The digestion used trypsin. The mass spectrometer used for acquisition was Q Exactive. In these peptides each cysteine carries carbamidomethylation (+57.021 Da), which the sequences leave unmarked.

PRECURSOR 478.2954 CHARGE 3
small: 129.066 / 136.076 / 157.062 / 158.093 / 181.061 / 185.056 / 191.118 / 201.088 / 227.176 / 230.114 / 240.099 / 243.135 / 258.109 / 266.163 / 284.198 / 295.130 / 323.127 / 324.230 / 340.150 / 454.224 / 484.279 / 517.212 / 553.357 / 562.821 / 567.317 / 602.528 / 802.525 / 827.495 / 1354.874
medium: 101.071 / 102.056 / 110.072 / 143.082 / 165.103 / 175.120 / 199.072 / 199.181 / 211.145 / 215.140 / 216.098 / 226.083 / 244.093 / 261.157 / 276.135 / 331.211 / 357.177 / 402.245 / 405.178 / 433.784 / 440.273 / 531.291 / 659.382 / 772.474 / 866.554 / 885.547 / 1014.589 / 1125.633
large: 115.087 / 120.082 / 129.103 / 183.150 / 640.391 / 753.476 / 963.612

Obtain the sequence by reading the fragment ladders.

The 3+ precursor ion, m/z 478.2954, has neutral mass 1431.864 Da.

The y ions, taken from the C-terminus, build up from water plus a proton (19.018):
y1 175.120: +156.102 = R
y3 440.273: +265.153 = possibly H + K (order not shown)
y4 553.357: +113.084 = L/I
y5 640.391: +87.034 = S
y6 753.476: +113.085 = L/I
y7 866.554: +113.078 = L/I
y8 963.612: +97.058 = P
Difference between MH+ and the last y ion: 469.26 = a stretch of undetermined residues

b ladder, read from the N-terminal end, beginning with a proton (1.007):
b2 244.093: +243.086 = possibly D + Q, or E + N, or G + W (order not shown)
b3 357.177: +113.084 = L/I
b5 567.317: +210.140 = possibly L/I + P (order not shown)

Across the two ladders, b 357.177 to the complement of y 963.612: 113.09 = L/I

Sequence with mass gaps: (243.086 Da)LLPLLSL(265.153 Da)R. L is written for L/I.

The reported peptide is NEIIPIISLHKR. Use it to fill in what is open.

NE weighs 243.086, for the gap of 243.086.
HK weighs 265.154, for the gap of 265.153.
The peptide's calculated mass is 1431.856 Da.

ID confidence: 99%
Fragment annotation:
- Imm-E, 102.056
- Imm-H, 110.072
- y1-NH3, 158.093
- y1, 175.120
- a2, 216.098
- b2-H2O, 226.083
- b2, 244.093
- internal IIP, 324.230
- b3-NH3, 340.150
- b3, 357.177
- y7(2+), 433.784
- y3, 440.273
- y4, 553.357
- b5, 567.317
- y5, 640.391
- y6, 753.476
- y7, 866.554
- y8, 963.612
Likely interfering peptide: AAFQEILKEAVGR (3+, m/z 477.94): b2 143.082, y3 331.211, y4 402.245, y5 531.291, y6 659.382, y7 772.474